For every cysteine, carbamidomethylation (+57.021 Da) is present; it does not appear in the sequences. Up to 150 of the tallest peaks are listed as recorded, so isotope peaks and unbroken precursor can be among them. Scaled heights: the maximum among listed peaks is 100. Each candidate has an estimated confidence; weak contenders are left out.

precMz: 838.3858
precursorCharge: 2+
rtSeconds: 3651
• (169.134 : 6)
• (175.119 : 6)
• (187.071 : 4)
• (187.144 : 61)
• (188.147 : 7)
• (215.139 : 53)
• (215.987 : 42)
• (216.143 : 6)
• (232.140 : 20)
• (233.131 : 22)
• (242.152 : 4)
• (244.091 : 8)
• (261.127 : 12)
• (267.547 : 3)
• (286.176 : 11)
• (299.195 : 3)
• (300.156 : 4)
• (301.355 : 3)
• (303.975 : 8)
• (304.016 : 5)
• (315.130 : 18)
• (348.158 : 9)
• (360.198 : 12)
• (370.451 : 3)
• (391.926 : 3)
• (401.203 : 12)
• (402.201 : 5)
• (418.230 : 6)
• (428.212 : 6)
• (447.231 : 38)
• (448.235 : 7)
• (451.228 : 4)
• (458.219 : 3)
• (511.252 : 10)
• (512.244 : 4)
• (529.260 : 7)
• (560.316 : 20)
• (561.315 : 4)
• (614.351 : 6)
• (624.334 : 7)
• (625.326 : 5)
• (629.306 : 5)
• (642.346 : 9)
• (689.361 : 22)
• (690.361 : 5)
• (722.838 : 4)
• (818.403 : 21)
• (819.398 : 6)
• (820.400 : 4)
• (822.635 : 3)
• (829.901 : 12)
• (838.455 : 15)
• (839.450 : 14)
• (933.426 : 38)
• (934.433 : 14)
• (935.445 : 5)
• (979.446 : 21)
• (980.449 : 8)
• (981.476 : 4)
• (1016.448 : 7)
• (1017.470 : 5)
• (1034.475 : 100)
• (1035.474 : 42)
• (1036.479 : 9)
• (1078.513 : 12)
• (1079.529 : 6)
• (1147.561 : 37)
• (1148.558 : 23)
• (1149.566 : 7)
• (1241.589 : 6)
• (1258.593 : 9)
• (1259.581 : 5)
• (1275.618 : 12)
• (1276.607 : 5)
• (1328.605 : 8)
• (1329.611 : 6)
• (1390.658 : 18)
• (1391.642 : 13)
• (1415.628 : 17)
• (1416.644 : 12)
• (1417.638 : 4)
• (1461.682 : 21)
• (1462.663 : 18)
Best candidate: M(+15.99)ISSYVGENVEFER, high
Mods: oxidation on M1 | Calculated mass: 1674.7559 Da | Precursor mass error: +0.7 ppm | Intensity explained: 14% | Backbone bonds with an ion: 7 of 13 | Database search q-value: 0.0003 | Protein's organism: Danio rerio
Annotation: y1 (175.119) | a2 (233.131) | b2 (261.127) | b3 (348.158) | y3 (451.228) | y8 (979.446) | y8 M+1 (980.449) | y9 (1078.513) | y10 (1241.589) | y11 (1328.605) | y11 M+1 (1329.611) | y12 (1415.628) | y12 M+1 (1416.644) | y12 M+2 (1417.638)
Another precursor seems to contribute: TLADQLTDEELSQGR, charge 2, m/z 838.41; its peaks: b2 (215.139) | y2 (232.140) | b3 (286.176) | y3 (360.198) | b4 (401.203) | y4 (447.231) | b5 (529.260) | y5 (560.316) | b6 (642.346) | y7 (818.403) | y8 (933.426) | y9 (1034.475) | y10 (1147.561) | y11 (1275.618) | y13 (1461.682)

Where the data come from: The origin of the sample is Danio rerio. Sample conditions: material: photoreceptor outer segments (retina); genotype: bbs1 knockout; time: adult, 5 months; extract: sucrose gradient enriched outer segments. Protein cleavage by trypsin. Acquired on Q Exactive HF with HCD.